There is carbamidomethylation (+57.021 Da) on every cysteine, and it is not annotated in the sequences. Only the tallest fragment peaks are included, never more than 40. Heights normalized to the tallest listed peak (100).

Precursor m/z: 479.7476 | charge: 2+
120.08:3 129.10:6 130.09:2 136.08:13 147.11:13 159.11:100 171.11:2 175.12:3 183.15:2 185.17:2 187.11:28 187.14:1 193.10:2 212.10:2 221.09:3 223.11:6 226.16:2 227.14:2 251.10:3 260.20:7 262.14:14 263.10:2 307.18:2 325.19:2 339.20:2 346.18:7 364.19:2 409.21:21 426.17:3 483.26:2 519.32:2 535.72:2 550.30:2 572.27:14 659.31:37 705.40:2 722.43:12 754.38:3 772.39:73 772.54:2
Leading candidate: SVLSYFDK 99%
Calculated monoisotopic mass: 957.4807 Da; Precursor error: -0.1 ppm; Cleavages seen: 6 of 7; Neutral mass: 957.481 Da; Residues the ladder does not order: S1-V2
Fragment ions: 147.11 [y1+], 262.14 [y2+], 409.21 [y3+], 572.27 [y4+], 659.31 [y5+], 772.39 [y6+], 187.11 [b2+], 129.10 [y1-H2O+], 130.09 [y1-NH3+], 754.38 [y6-H2O+], 159.11 [a2+], 223.11 [int. SY-CO], 251.10 [int. SY], 263.10 [int. FD], 120.08 [imm(F)], 136.08 [imm(Y)]

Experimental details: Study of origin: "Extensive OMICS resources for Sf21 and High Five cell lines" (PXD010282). The study covers Spodoptera frugiperda and Trichoplusia ni. Sample details: strain: High Five; material: cells; extract: tryptic peptides, high pH reversed-phase prefractionated; method: MaxQuant Andromeda peak list, HCD FTMS. The protein sample was treated with trypsin for digestion. Fragments with a clear isotope pattern were recalculated as singly charged ions.